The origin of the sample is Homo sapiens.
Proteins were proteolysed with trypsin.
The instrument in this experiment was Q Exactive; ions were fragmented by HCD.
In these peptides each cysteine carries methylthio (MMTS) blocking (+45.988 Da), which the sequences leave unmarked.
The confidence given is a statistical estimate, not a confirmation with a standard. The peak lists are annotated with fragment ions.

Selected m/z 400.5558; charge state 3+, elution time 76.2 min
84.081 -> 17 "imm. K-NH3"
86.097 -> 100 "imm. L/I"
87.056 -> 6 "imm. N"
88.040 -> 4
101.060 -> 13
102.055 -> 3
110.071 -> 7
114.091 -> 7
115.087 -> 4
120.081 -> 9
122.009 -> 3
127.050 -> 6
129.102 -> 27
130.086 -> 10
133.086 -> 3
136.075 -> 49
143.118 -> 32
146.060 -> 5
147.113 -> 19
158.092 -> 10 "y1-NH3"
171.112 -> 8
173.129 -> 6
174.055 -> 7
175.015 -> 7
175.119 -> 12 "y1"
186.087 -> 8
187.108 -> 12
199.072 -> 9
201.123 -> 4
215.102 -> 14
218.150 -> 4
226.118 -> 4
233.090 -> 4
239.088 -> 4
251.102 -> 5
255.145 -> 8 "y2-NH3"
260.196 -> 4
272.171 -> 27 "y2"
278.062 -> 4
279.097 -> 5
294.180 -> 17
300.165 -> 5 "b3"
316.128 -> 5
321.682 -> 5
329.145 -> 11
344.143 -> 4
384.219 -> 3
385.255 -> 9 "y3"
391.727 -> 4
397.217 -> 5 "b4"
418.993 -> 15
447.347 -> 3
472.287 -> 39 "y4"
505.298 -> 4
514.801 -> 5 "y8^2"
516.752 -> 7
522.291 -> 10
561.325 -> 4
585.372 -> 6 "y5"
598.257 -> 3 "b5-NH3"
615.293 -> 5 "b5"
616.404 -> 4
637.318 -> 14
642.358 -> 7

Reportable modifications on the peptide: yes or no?
Yes; dioxidation on W5.

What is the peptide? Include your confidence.
GNKPW[+31.9898]ISLPR [90%]

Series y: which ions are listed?
y1, y2, y3, y4, y5 and y8.

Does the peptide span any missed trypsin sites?
Zero missed sites.